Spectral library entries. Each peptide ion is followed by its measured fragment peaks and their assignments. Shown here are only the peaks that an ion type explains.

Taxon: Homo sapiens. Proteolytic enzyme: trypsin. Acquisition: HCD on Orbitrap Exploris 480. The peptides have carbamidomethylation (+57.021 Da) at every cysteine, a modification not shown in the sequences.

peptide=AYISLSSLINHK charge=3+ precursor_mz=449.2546
129.10 8 y1-H2O
130.09 7 y1-NH3
136.08 100 Imm-Y
147.11 7 y1
173.13 49 int(IS-CO)
201.12 22 int(IS)
207.11 53 a2
235.11 14 b2
284.17 9 y2
288.16 5 int(SLS)
381.19 5 y3-NH3
398.22 12 y3
511.30 12 y4
624.39 6 y5
711.42 11 y6
780.44 5 y7-H2O
798.46 25 y7
911.53 7 y8
998.57 11 y9
Probability: 99%

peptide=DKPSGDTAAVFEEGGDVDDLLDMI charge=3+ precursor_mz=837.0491
120.08 75 Imm-F
132.10 27 y1
201.12 10 int(DL-CO)
215.10 7 int(DV)
219.08 36 int(DM-CO)
226.12 19 b2-H2O
229.12 17 int(DL)
241.08 6 int(EE-H2O)
244.13 14 b2
247.08 21 int(DM)
249.12 13 int(FE-CO)
259.09 7 int(EE)
263.14 36 y2
277.12 26 int(FE)
329.15 5 int(GGDV)
330.13 12 int(DVD)
342.20 14 int(DLL)
344.15 18 int(DDL)
357.14 18 int(PSGD)
359.12 10 int(EGGD)
360.16 5 y3-H2O
377.68 7 b8-H2O++
378.17 7 y3
386.68 5 b8++
406.16 11 int(FEE)
422.20 8 b9++
457.23 11 int(DDLL)
458.19 7 int(PSGDT)
471.73 9 b10++
529.23 12 int(PSGDTA)
582.26 9 b6-H2O
600.27 31 b6
609.79 6 b12++
701.32 9 b7
772.34 26 b8
788.84 8 b16++
825.38 10 b9-H2O
826.37 6 b9-NH3
843.39 68 b9
924.45 12 b10-H2O
942.45 100 b10
953.41 5 b19++
1089.53 30 b11
1218.57 22 b12
1347.60 16 b13
Probability: 99%